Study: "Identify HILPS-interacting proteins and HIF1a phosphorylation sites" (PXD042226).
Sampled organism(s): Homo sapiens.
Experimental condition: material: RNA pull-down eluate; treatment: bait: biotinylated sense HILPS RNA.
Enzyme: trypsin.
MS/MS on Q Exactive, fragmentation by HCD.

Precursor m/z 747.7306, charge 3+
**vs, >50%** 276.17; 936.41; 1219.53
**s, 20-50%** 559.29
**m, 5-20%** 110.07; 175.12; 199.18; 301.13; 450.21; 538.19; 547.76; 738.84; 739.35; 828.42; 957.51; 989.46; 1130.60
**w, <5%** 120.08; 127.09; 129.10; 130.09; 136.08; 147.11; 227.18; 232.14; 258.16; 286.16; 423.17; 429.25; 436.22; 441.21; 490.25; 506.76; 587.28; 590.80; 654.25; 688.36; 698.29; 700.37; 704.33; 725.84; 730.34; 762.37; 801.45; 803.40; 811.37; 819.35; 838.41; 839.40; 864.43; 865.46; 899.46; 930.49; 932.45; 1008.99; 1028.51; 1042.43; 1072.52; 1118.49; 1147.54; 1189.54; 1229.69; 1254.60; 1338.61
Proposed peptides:
- YHQVFSHIVSLEGQEIQVK: 0.90
Molecular formula: C102H157N27O30
Theoretical neutral mass: 2240.1590 Da
Mass error: +4.9 ppm
Backbone bonds with an ion: 8 of 18
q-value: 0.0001
Protein match: Zinc finger CCHC domain-containing protein 8 (ZCCHC8, Q6NZY4)
Position in protein: 203-221
Neutral mass: 2240.170 Da
Residues the ladder does not order: Y1-H2, Q3-S6, S10-L11, G13-V18
Peaks accounted for:
* 110.07 = immonium H
* 120.08 = immonium F
* 129.10 = y1-H2O
* 130.09 = y1-NH3
* 136.08 = immonium Y
* 147.11 = y1
* 301.13 = b2
* 441.21 = b7-H2O^2
* 450.21 = b7^2
* 506.76 = b8^2
* 590.80 = b10-H2O^2
* 762.37 = b6
* 801.45 = y7
* 930.49 = y8
* 1130.60 = y10
* 1229.69 = y11